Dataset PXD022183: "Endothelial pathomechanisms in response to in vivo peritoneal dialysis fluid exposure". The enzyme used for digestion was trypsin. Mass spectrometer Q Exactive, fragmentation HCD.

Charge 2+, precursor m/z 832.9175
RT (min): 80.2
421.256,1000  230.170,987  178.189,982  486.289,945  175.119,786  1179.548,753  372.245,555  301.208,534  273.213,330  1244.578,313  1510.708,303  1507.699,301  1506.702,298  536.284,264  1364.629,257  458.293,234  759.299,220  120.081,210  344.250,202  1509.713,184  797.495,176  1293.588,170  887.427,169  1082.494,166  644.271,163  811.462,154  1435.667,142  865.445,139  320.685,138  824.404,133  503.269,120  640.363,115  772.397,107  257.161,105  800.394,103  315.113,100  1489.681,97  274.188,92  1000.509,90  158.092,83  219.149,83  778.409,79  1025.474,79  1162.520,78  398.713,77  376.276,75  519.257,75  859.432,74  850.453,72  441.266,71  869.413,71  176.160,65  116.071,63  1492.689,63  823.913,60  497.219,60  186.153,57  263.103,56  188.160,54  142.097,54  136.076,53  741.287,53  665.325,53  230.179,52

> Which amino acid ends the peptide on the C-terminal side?
Arginine (R).

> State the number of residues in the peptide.
The peptide has 13 residues.

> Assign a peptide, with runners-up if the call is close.
1. [TMT6plex]-AANPGC[Carbamidomethyl]SLEDFVR - 99%

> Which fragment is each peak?
m/z 175.119: y1
m/z 274.188: y2
m/z 421.256: y3
m/z 536.284: y4
m/z 665.325: y5
m/z 778.409: y6
m/z 865.445: y7
m/z 1025.474: y8
m/z 1082.494: y9
m/z 1179.548: y10
m/z 1293.588: y11
m/z 1364.629: y12
m/z 301.208: b1
m/z 372.245: b2
m/z 486.289: b3
m/z 640.363: b5
m/z 800.394: b6
m/z 887.427: b7
m/z 1000.509: b8
m/z 1244.578: b10
m/z 158.092: y1-NH3
m/z 257.161: y2-NH3
m/z 519.257: y4-NH3
m/z 1162.520: y10-NH3
m/z 869.413: b7-H2O
m/z 273.213: a1
m/z 344.250: a2
m/z 458.293: a3
m/z 772.397: a6
m/z 859.432: a7
m/z 823.913: precursor-H2O++
m/z 824.404: precursor-NH3++
m/z 263.103: int(DF)
m/z 315.113: int(PGC[Carbamidomethyl])
m/z 644.271: int(PGC[Carbamidomethyl]SLE)
m/z 120.081: immonium F
m/z 230.170: intact tag